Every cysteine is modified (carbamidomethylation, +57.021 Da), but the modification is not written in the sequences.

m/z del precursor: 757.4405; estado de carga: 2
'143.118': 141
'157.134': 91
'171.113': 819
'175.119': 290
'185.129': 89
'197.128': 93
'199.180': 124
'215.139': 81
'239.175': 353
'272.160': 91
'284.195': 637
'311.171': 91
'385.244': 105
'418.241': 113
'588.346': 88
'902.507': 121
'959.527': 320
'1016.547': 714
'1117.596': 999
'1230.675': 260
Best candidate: VAIITGGGSGIGLATAR
Estimated confidence: high
Mods: none
Precursor mass error: +2.7 ppm
Matched intensity: 90%
Bond coverage: 9 of 16
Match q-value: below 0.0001
Order not fixed by the main ion series: V1-A2, G8-I11, G12-L13, A14-A16
Peak annotations:
y(1): 175.119
y(4): 418.241
y(6): 588.346
y(10): 902.507
y(11): 959.527
y(12): 1016.547
y(13): 1117.596
y(14): 1230.675
b(2): 171.113
b(3): 284.195
a(2): 143.118
internal AI-CO: 157.134
internal AI: 185.129
internal IT-H2O: 197.128
internal IT: 215.139
internal ITG: 272.160
internal IITG: 385.244

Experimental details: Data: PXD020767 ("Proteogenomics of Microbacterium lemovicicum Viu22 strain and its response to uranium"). The biological material was derived from Microbacterium sp. LEw-1055. The enzyme used for digestion was trypsin. Acquisition instrument: Q Exactive HF.